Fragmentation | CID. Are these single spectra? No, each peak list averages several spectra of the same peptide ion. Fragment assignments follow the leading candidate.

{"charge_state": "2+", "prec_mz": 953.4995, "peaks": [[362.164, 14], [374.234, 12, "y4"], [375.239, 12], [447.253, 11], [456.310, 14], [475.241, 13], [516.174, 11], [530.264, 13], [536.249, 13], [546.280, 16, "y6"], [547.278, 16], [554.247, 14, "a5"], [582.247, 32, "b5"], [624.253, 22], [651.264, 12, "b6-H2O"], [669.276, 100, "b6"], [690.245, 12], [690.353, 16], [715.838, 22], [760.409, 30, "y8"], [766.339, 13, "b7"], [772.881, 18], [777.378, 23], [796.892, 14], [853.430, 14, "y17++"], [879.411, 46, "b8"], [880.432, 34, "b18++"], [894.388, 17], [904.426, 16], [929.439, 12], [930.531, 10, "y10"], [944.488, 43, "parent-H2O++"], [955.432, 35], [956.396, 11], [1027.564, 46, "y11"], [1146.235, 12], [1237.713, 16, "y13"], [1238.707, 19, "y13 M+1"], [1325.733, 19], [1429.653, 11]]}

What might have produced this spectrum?
SLEDHSPLPGITLGDIGGK
Conf.: high, 99%

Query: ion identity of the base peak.
At m/z 669.276 the ion is b6, which denotes the first 6 residues (SLEDHS), charge 1+.